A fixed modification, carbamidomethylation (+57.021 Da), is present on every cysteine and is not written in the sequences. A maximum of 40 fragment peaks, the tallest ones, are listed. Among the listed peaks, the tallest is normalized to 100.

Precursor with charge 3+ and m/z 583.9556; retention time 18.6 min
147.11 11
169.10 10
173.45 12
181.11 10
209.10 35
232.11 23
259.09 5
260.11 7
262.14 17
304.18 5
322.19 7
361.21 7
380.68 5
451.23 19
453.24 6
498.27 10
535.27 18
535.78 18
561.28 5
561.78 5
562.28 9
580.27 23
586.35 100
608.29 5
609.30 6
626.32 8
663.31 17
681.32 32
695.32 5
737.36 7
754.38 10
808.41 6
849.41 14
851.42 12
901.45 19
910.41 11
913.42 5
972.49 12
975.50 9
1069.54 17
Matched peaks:
- 147.11: y1+
- 262.14: y2+
- 361.21: y3+
- 181.11: y3++
- 498.27: y4+
- 626.32: y5+
- 754.38: y6+
- 901.45: y7+
- 972.49: y8+
- 1069.54: y9+
- 535.27: y9++
- 209.10: b2+
- 322.19: b3+
- 451.23: b4+
- 580.27: b5+
- 681.32: b6+
- 849.41: b8+
- 609.30: y5-NH3+
- 737.36: y6-NH3+
- 304.18: b3-H2O+
- 663.31: b6-H2O+
- 380.68: b7-H2O++
- 169.10: int PA
- 259.09: int EE
- 535.78: y9++ isotope
Best match: HALEETPAFQQHVDK
Posterior probability: 0.99
Not ruled out: n/a
Modifications: none; Elemental formula: C77H116N22O25; Theoretical neutral mass: 1748.8482 Da; Share of listed intensity explained: 61%; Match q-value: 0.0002; Protein match: Proline/betaine transporter (proP, P0C0L8); Species: Escherichia coli; Precursor neutral mass: 1748.845 Da; Order not fixed by the main ion series: H1-A2

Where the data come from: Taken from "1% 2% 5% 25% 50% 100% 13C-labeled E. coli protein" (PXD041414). The origin of the sample is Escherichia coli. Recorded for this sample: material: cells; medium: M9 minimal medium with glucose; extract: TCA-acetone protein extract, FASP tryptic digest; treatment: 13C-glucose labelling; dose: 5% 13C atom abundance. The protease here was trypsin. Instrument and fragmentation method: Orbitrap Fusion, HCD.